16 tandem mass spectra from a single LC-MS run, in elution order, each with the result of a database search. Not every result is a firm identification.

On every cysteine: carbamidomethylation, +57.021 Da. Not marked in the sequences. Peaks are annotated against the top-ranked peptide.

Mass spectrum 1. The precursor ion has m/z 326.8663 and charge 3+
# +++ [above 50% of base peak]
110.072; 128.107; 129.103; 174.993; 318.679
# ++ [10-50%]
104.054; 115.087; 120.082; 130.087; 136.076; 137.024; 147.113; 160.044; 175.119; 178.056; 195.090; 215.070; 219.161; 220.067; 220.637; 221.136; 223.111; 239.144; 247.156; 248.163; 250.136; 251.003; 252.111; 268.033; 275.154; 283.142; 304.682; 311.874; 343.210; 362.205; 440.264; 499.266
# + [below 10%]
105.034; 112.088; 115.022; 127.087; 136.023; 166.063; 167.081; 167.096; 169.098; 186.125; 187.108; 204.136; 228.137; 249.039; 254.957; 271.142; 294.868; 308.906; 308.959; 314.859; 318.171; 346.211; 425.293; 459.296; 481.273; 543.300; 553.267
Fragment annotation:
175.119: y1 +R
343.210: y3 +PA
440.264: y4 +P
220.637: y4++
129.103: b2++ +KK
425.293: b4 +PA
112.088: immonium R-NH3
221.136: y4++ isotope
Interpretation: KKPANPPAR (toss-up)

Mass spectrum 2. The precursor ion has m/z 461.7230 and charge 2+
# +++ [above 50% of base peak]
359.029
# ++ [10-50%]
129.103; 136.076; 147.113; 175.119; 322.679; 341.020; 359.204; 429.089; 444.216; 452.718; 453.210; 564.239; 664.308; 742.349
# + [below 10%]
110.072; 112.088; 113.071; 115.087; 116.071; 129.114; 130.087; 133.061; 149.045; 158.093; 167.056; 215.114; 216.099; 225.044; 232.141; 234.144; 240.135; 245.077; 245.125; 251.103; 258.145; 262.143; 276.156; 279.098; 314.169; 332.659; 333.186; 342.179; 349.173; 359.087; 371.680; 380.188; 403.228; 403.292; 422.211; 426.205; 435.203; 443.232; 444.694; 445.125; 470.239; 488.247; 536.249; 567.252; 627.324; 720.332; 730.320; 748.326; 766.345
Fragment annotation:
175.119: y1 +R
359.204: y3 +PS
488.247: y4 +E
322.679: y5++ +R
380.188: y6++ +D
279.098: b2 +YD
435.203: b3 +R
564.239: b4 +E
748.326: b6 +PS
158.093: y1-NH3
245.125: y2-NH3
342.179: y3-NH3
470.239: y4-H2O
627.324: y5-NH3
314.169: y5-NH3++
742.349: y6-NH3
371.680: y6-NH3++
730.320: b6-H2O
251.103: a2
536.249: a4
720.332: a6
452.718: precursor-H2O++
453.210: precursor-NH3++
112.088: immonium R-NH3
129.114: immonium R
136.076: immonium Y
Interpretation: YDREPSR (likely)

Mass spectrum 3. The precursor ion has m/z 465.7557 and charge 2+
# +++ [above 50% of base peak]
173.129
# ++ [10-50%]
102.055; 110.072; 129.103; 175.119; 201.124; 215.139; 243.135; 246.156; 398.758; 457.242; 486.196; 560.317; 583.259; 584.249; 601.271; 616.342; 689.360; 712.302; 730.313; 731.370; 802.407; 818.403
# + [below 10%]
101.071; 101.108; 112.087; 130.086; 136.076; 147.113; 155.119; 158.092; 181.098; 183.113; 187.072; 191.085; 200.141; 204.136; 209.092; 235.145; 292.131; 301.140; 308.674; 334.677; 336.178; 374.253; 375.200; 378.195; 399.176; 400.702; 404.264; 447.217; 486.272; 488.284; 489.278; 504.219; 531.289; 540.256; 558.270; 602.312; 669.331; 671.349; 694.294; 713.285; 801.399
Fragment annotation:
175.119: y1 +R
246.156: y2 +A
375.200: y3 +E
488.284: y4 +I
731.370: y6 +EN
802.407: y7 +A
200.141: b2 +KA
158.092: y1-NH3
183.113: b2-NH3
101.108: a1
457.242: precursor-NH3++
102.055: immonium E
112.087: immonium R-NH3
Interpretation: KAENIEAR (very likely)
Precursor mass error: +4.1 ppm; Explained intensity: 20%

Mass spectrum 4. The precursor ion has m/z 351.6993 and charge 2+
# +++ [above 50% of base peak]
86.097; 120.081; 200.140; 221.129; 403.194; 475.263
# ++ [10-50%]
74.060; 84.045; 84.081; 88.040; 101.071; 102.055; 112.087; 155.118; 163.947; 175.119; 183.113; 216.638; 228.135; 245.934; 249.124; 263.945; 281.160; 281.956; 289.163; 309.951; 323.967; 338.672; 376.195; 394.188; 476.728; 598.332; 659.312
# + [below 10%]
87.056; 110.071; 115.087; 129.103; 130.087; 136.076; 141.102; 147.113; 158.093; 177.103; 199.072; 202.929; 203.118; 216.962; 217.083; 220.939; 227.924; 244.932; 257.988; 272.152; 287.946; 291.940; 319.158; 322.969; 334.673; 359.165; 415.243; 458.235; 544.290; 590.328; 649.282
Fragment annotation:
175.119: y1 +R
289.163: y3 +GG
376.195: y4 +S
475.263: y5 +V
228.135: b2 +NI
158.093: y1-NH3
359.165: y4-NH3
458.235: y5-NH3
87.056: a1
200.140: a2
86.097: immonium L/I
112.087: immonium R-NH3
Interpretation: NIVSGGR (toss-up)

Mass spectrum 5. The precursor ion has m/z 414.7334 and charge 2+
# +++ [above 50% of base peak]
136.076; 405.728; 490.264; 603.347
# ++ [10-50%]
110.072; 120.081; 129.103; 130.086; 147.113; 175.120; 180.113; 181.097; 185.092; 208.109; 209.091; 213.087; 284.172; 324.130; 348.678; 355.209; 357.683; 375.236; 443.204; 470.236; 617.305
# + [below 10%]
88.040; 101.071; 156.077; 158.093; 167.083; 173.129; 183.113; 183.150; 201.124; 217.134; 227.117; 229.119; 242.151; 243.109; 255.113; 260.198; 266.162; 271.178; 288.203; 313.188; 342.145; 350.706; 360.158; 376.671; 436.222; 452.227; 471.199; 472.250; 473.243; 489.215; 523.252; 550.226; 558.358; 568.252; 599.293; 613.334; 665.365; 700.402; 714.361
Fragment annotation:
175.120: y1 +R
288.203: y2 +I
375.236: y3 +S
490.264: y4 +D
603.347: y5 +L
700.402: y6 +P
350.706: y6++
158.093: y1-NH3
271.178: y2-NH3
472.250: y4-H2O
208.109: b2-H2O
209.091: b2-NH3
436.222: b4-H2O
523.252: b5-H2O
101.071: a1
405.728: precursor-H2O++
173.129: internal SI-CO
183.113: internal SI-H2O
201.124: internal SI
229.119: internal LD
88.040: immonium D
Interpretation: QPLDSIR (near certain)
Precursor mass error: +2.6 ppm; Explained intensity: 44%

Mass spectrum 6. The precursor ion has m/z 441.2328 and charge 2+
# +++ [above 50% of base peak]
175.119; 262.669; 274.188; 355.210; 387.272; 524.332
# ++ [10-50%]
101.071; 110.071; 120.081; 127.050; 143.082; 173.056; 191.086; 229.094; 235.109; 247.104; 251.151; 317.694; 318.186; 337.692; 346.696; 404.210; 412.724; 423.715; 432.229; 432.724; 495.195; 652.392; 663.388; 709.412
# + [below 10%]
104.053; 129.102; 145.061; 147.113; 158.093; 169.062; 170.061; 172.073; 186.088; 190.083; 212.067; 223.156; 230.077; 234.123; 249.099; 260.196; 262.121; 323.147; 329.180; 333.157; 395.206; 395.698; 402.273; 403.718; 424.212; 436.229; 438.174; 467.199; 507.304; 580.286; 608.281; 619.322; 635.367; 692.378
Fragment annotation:
147.113: y1 +K
260.196: y2 +L
402.273: y4 +AA
663.388: y6 +NF
129.102: y1-H2O
191.086: a2
432.229: precursor-H2O++
432.724: precursor-NH3++
104.053: immonium M
120.081: immonium F
Interpretation: SMNFAALK (toss-up)

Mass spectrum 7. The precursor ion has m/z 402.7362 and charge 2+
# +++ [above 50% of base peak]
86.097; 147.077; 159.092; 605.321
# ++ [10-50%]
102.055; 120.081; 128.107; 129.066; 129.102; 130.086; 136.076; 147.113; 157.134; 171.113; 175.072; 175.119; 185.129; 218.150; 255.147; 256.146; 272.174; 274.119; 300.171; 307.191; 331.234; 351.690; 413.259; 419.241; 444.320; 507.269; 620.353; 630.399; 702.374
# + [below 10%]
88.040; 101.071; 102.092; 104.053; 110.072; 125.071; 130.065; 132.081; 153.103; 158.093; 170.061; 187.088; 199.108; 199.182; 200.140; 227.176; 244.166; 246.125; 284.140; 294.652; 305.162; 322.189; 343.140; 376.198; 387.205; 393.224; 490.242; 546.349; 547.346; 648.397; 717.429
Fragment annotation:
147.113: y1 +K
218.150: y2 +A
331.234: y3 +L
444.320: y4 +L
630.399: y5 +W
717.429: y6 +S
175.072: b2 +SS
129.102: y1-H2O
130.086: y1-NH3
200.140: y2-H2O
307.191: y5-NH3++
343.140: b3-H2O
147.077: a2
387.205: internal SWL
413.259: internal WLL
86.097: immonium L/I
159.092: immonium W
Interpretation: SSWLLAK (near certain)
Precursor mass error: +4.6 ppm; Explained intensity: 42%

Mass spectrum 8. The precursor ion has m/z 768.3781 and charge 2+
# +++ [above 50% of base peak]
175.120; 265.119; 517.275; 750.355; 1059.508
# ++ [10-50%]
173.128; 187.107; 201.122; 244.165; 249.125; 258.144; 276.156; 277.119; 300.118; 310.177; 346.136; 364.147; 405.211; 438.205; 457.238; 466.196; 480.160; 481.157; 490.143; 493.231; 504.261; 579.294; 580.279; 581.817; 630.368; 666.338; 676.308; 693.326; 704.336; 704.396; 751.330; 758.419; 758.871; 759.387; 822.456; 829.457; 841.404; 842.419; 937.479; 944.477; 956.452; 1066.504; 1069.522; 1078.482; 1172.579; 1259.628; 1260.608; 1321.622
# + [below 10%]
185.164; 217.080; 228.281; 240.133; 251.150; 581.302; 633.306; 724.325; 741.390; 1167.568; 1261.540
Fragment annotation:
175.120: y1 +R
517.275: y5
630.368: y6 +I
758.419: y7 +Q
829.457: y8 +A
944.477: y9 +D
1059.508: y10 +D
1172.579: y11 +I
1259.628: y12 +S
277.119: b2 +FE
364.147: b3 +S
741.390: y7-NH3
346.136: b3-H2O
249.125: a2
Interpretation: FESIDDAQIPSASR (very likely)
Precursor mass error: +10.0 ppm; Explained intensity: 38%

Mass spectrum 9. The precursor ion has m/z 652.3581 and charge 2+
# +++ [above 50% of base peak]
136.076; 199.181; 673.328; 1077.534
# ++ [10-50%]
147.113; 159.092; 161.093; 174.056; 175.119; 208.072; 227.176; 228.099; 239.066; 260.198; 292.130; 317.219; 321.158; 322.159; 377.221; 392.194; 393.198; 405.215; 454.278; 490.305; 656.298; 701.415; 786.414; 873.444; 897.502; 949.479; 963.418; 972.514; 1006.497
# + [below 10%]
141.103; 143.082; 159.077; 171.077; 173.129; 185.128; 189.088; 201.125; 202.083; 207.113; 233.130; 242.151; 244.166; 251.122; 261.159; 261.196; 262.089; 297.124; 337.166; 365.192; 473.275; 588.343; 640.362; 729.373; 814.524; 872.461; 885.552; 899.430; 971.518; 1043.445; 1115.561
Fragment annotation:
175.119: y1 +R
673.328: y6
337.166: y6++
786.414: y7 +L
949.479: y8 +Y
1006.497: y9 +G
1077.534: y10 +A
227.176: b2 +LL
656.298: y6-NH3
199.181: a2
185.128: internal LA
202.083: internal NS
242.151: internal LAG
292.130: internal AGY
405.215: internal LAGY
136.076: immonium Y
Interpretation: LLAGYLPANSER (very likely)
Precursor mass error: +6.5 ppm; Explained intensity: 46%

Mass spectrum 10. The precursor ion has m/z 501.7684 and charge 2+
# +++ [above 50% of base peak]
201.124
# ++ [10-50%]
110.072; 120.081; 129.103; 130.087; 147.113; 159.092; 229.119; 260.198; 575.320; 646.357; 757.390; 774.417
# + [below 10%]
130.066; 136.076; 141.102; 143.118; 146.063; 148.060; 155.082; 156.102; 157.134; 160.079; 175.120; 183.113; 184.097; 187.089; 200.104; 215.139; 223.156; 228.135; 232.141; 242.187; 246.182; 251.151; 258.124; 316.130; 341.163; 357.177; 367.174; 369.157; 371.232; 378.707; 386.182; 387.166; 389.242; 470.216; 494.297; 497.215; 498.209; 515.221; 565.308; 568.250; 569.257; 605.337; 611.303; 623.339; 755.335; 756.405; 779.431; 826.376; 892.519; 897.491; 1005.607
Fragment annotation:
147.113: y1 +K
260.198: y2 +L
389.242: y3 +E
575.320: y4 +W
646.357: y5 +A
774.417: y6 +Q
229.119: b2 +DL
357.177: b3 +Q
129.103: y1-H2O
130.087: y1-NH3
242.187: y2-H2O
371.232: y3-H2O
756.405: y6-H2O
757.390: y6-NH3
378.707: y6-H2O++
201.124: a2
200.104: internal QA
258.124: internal AW
316.130: internal WE
369.157: internal AWE-H2O
386.182: internal QAW
387.166: internal AWE
159.092: immonium W
Interpretation: DLQAWELK (very likely)
Precursor mass error: +4.0 ppm; Explained intensity: 67%
Probable co-eluting peptide: MTQHLLGVETFVK (3+, m/z 501.61): y2 246.182, y4 494.297, b5 611.303, y5 623.339, y7 779.431, y8 892.519, y9 1005.607

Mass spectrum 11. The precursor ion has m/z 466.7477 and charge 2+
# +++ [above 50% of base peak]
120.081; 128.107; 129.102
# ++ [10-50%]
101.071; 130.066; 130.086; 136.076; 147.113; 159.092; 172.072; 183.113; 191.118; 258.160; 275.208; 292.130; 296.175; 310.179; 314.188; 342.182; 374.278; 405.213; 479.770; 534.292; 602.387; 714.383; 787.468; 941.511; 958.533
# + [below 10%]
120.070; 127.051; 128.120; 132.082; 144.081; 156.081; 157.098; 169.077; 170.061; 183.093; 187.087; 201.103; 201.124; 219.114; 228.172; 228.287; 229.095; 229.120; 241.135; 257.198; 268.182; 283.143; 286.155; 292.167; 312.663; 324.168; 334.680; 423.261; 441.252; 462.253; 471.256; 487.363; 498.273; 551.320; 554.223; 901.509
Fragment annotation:
147.113: y1 +K
310.179: y2 +Y
551.320: y5 +VAA
714.383: y6 +Y
219.114: b2 +AF
129.102: y1-H2O
130.086: y1-NH3
292.167: y2-H2O
534.292: y5-NH3
201.103: b2-H2O
191.118: a2
405.213: internal YVAA
120.081: immonium F
136.076: immonium Y
Interpretation: AFYVAAYK (likely)

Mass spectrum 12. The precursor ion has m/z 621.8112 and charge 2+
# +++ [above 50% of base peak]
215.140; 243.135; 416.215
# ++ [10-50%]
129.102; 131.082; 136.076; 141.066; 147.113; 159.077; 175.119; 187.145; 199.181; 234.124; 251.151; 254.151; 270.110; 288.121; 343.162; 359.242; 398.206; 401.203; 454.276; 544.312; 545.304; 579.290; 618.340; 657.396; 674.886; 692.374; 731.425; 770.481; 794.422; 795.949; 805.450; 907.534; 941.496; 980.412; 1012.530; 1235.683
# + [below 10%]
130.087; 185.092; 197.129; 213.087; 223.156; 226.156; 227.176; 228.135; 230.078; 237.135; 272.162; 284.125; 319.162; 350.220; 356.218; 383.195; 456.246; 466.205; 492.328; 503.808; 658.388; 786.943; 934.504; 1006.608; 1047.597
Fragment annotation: no assignments
Interpretation: none found
Several fragments fit a peptide of similar m/z: GTIEIINDVHILKPGDK (3+, m/z 621.35): y1 147.113, b2 159.077, b3 272.162, y3 319.162, b4 401.203, y4 416.215, y5 544.312, y6 657.396, y7 770.481, y8 907.534, y9 1006.608

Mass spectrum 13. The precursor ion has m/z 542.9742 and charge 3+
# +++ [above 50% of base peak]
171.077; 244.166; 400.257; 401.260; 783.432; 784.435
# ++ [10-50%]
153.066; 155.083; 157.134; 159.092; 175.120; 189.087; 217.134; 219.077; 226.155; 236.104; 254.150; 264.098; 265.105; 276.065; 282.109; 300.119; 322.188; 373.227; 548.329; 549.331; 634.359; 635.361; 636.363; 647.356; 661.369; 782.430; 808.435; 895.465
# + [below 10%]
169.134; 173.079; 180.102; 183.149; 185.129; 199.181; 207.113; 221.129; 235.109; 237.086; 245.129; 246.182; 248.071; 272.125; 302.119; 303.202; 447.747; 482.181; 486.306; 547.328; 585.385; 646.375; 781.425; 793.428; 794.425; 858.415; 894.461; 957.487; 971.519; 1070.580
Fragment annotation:
244.166: y2 +PK
180.102: y3++ +D
858.415: y8
957.487: y9 +V
1070.580: y10 +I
185.129: b2 +AI
226.155: y2-H2O
157.134: a2
Interpretation: AIPFKIVAEADIDPK (toss-up)

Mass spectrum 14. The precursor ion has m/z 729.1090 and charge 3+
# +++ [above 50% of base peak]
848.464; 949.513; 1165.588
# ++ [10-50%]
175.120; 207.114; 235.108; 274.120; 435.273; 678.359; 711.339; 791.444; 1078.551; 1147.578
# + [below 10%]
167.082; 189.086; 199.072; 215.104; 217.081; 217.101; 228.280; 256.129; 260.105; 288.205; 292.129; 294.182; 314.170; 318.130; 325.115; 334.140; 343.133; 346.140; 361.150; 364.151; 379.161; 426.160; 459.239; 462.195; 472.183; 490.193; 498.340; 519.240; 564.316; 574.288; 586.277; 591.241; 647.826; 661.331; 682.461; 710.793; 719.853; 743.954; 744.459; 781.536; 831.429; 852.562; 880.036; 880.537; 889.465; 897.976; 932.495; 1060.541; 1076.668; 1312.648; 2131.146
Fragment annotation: no assignments
Interpretation: no reliable match

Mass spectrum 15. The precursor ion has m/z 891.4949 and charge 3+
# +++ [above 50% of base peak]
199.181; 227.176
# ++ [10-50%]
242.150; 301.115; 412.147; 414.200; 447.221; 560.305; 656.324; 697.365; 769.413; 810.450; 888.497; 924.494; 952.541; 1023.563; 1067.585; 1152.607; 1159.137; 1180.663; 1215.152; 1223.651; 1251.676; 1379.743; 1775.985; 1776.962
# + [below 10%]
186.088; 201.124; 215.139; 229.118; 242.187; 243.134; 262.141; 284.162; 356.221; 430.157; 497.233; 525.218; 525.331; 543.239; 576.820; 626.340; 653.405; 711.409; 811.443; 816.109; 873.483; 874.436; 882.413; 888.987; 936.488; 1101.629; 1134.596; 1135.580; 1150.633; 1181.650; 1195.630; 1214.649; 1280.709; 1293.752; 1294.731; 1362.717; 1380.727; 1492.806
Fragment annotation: no assignments
Interpretation: no peptide assigned

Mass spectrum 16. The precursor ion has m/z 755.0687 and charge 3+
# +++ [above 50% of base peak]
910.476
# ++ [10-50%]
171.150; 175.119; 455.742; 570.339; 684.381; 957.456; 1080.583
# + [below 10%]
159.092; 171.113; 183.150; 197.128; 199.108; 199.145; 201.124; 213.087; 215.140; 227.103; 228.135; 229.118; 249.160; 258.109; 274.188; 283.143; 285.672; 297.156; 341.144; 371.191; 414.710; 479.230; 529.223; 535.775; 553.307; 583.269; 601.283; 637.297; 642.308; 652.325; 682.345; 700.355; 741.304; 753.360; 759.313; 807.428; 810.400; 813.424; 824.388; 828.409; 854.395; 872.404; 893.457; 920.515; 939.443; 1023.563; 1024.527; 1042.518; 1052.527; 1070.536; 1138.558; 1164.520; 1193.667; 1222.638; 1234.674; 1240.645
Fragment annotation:
175.119: y1 +R
1193.667: y10
642.308: b8
828.409: b10 +VS
957.456: b11 +E
1070.536: b12 +L
553.307: y9-NH3++
1023.563: y19-H2O++
810.400: b10-H2O
939.443: b11-H2O
1052.527: b12-H2O
159.092: immonium W
Interpretation: GAAWGGAAVSELADALLHRELR (toss-up)

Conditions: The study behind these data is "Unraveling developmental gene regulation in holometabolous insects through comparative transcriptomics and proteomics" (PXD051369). This one is from Bombyx mori. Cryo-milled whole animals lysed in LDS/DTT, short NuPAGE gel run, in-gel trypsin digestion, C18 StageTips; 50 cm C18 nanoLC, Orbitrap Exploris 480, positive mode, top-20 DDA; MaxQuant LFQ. The sample: material: whole animal; time: pupa, day 3 post-pupation; stage: pupa. The peptides come from proteins digested with trypsin. The peptide ions were fragmented by HCD; the mass spectrometer was Orbitrap Exploris 480.